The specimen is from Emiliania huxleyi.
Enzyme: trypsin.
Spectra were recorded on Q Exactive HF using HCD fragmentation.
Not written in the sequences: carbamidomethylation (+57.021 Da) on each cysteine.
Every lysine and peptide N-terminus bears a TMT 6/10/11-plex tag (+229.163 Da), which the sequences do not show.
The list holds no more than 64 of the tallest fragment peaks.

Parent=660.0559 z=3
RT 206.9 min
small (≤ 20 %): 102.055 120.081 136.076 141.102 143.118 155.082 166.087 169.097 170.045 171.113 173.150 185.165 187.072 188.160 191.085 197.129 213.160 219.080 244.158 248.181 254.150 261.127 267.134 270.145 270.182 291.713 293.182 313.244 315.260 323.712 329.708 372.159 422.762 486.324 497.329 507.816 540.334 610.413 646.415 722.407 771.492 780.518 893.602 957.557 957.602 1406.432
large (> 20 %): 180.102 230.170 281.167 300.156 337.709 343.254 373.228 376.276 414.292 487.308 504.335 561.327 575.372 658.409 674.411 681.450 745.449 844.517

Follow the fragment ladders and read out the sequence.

The precursor sits at m/z 660.0559 with charge 3+, so the neutral mass is 1977.146 Da.

The y ions, taken from the C-terminus, build up from water plus a proton (19.018):
y1 376.276: +357.258 = K(+229.16)
y2 504.335: +128.059 = Q
y3 575.372: +71.037 = A
y4 722.407: +147.035 = M(+15.99)
From the last y ion up to MH+: 1255.75 = an unread stretch

b ions read from the N-terminal end; the starting point is a proton (1.007):
b1 343.254: +342.247 = L/I with the terminal +229.16
b2 414.292: +71.038 = A
b3 561.327: +147.035 = M(+15.99)
b4 674.411: +113.084 = L/I
b5 745.449: +71.038 = A
b6 844.517: +99.068 = V
b7 957.602: +113.085 = L/I

From b 957.602, y 722.407 and the neutral mass: 299.15 = a gap that fits L/I + W (order open)

Combined: LAM(ox)LAVL[gap 299.15]M(ox)AQK. These steps give only the mass of each gap. L = Leu or Ile.

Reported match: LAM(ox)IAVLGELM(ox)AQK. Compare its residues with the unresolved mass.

GEL accounts for the 299.15 gap (calc. 299.148).
Peptide mass: 1977.141 Da (calculated).

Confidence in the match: near certain, 99%
What each peak is: y1+ 376.276; tag ion 230.170; b3+ 561.327; y3+ 575.372; y2+ 504.335; b4+ 674.411; b5+ 745.449; b6+ 844.517; b2+ 414.292; y4-CH4SO+ 658.409; b5-CH4SO+ 681.450; y2-NH3+ 487.308; b1+ 343.254; int LGE 300.156; b3-CH4SO+ 497.329; b4-CH4SO+ 610.413; int GE 187.072; int AV 171.113; int AM(ox)-CO 191.085; b6-CH4SO+ 780.518; int M(ox)I 261.127; a1+ 315.260; y2-H2O+ 486.324; y5-CH4SO+ 771.492; b7+ 957.602; y4+ 722.407; y2-NH3++ 244.158; y7-CH4SO+ 957.557; int AV-CO 143.118; a4+ 646.415; int AM(ox) 219.080; immonium E 102.055; int VL 213.160; int VL-CO 185.165; int VLG 270.182; b7-CH4SO+ 893.602